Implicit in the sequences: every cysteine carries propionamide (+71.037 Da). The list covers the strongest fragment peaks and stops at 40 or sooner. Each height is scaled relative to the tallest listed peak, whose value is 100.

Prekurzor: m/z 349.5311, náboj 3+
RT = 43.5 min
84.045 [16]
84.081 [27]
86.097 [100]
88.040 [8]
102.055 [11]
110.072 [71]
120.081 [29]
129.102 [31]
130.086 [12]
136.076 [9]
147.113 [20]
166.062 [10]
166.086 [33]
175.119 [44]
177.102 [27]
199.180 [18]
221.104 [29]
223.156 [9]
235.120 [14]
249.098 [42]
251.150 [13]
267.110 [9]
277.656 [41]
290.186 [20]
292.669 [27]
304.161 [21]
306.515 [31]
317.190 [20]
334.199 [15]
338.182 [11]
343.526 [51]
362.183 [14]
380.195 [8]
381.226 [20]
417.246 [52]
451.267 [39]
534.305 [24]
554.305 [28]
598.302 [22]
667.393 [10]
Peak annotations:
| m/z | ion |
|---|---|
| 175.119 | y1 |
| 304.161 | y2 |
| 417.246 | y3 |
| 554.305 | y4 |
| 277.656 | y4^2+ |
| 667.393 | y5 |
| 334.199 | y5^2+ |
| 306.515 | y7^3+ |
| 267.110 | b2 |
| 380.195 | b3 |
| 249.098 | b2-H2O |
| 362.183 | b3-H2O |
| 102.055 | a1 |
| 343.526 | precursor-H2O^3+ |
| 223.156 | int(HI-CO) |
| 251.150 | int(HI) |
| 84.045 | Imm-E-H2O |
| 86.097 | Imm-L/I |
| 110.072 | Imm-H |
Possible identities:
1. EHIIHLER | 99%
Monoisotopic mass: 1045.5669 Da | Error: +4.4 ppm | Bonds covered: 7 of 7

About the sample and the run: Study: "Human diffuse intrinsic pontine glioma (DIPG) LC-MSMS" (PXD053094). The biological material was derived from Homo sapiens. The sample: material: anti-Flag immunoprecipitate from whole-cell lysate; extract: Flag affinity pull-down, SDS-PAGE gel bands. Protein digestion was performed with trypsin. Spectra from Q Exactive HF, fragmentation method HCD.